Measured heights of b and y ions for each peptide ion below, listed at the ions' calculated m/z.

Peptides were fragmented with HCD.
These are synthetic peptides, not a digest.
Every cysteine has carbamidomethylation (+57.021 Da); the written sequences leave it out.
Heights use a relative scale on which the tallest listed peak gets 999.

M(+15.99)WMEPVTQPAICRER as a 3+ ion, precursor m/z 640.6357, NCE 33
175.119=90[y1]  334.122=210[b2]
451.237=50[y7++]  465.162=110[b3]
515.267=20[y8++]  565.790=70[y9++]
615.325=30[y10++]  620.293=10[y4]
663.851=999[y11++]  728.372=380[y12++]
793.893=619[y13++]  886.932=120[y14++]
901.467=50[y7]

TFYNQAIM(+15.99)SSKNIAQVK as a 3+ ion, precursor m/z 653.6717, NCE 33
147.113=270[y1]  246.181=340[y2]
249.123=999[b2]  374.240=140[y3]
412.187=50[b3]  445.277=350[y4]
487.785=50[y9++]  558.361=90[y5]
561.303=240[y10++]  617.845=250[y11++]
653.363=599[y12++]  672.404=210[y6]
701.327=20[b12++]  717.393=220[y13++]
774.414=490[y14++]  800.499=80[y7]
855.946=659[y15++]  887.531=140[y8]
929.480=20[y16++]  974.563=330[y9]
1121.598=300[y10]  1234.682=140[y11]
1305.719=60[y12]

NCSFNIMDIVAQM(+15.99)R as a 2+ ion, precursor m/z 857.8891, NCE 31
175.119=130[y1]  275.081=759[b2]
322.154=80[y2]  362.113=210[b3]
450.213=190[y3]  509.181=30[b4]
521.250=500[y4]  620.318=350[y5]
623.224=120[b5]  733.403=190[y6]
736.308=220[b6]  848.429=450[y7]
979.470=999[y8]  1092.554=270[y9]
1206.597=360[y10]  1353.665=200[y11]
1440.697=210[y12]

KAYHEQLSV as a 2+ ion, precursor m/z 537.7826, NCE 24
118.086=50[y1]  200.139=20[b2]
205.118=420[y2]  318.202=80[y3]
363.203=40[b3]  379.185=140[b6++]
435.727=579[b7++]  446.261=40[y4]
479.243=999[b8++]  500.262=110[b4]
575.304=40[y5]  629.304=70[b5]
712.362=70[y6]  757.363=180[b6]
870.447=430[b7]  875.426=40[y7]
946.463=70[y8]  957.479=80[b8]

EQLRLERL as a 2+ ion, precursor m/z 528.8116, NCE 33
132.102=170[y1]  258.108=180[b2]
288.203=350[y2]  343.719=60[y5++]
400.261=100[y6++]  417.246=260[y3]
463.264=999[b7++]  464.290=549[y7++]
527.294=110[b4]  530.330=500[y4]
640.378=60[b5]  769.420=340[b6]

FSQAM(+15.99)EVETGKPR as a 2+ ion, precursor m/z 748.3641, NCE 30
175.119=170[y1]  235.108=170[b2]
272.172=999[y2]  363.166=110[b3]
434.203=250[b4]  457.288=380[y4]
531.766=180[y9++]  558.336=490[y5]
567.285=270[y10++]  581.239=80[b5]
631.314=420[y11++]  674.830=579[y12++]
687.378=989[y6]  710.281=100[b6]
786.447=829[y7]  809.350=70[b7]
915.489=809[y8]  1062.525=759[y9]
1133.562=789[y10]  1261.620=80[y11]

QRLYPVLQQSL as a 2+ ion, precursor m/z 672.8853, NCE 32
132.102=210[y1]  219.134=350[y2]
285.167=60[b2]  329.687=190[b5++]
347.193=100[y3]  379.221=60[b6++]
398.251=100[b3]  435.763=100[b7++]
475.251=30[y4]  499.793=60[b8++]
561.314=619[b4]  563.822=60[b9++]
588.335=20[y5]  607.338=30[b10++]
658.367=30[b5]  757.436=999[b6]
784.456=110[y7]  870.520=949[b7]
998.578=689[b8]  1126.637=160[b9]

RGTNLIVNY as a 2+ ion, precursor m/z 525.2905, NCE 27
182.081=260[y1]  271.656=50[b5++]
296.124=430[y2]  328.198=190[b6++]
377.732=70[b7++]  395.193=90[y3]
429.220=80[b4]  542.305=629[b5]
655.389=999[b6]  754.457=829[b7]
868.500=310[b8]

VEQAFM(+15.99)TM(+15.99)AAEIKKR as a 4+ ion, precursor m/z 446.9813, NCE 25
175.119=50[y1]  229.118=599[b2]
272.700=160[y4++]  303.214=30[y2]
321.520=20[y8+++]  337.221=20[y5++]
355.202=100[y9+++]  357.177=130[b3]
372.740=70[y6++]  404.214=120[y10+++]
408.259=350[y7++]  428.214=220[b4]
431.309=40[y3]  453.237=300[y11+++]
476.916=140[y12+++]  481.776=370[y8++]
519.602=200[y13+++]  532.300=999[y9++]
544.393=40[y4]  562.617=30[y14+++]
575.282=210[b5]  605.818=390[y10++]
673.436=30[y5]  679.352=130[y11++]
714.871=100[y12++]  722.318=20[b6]
744.473=20[y6]  815.510=30[y7]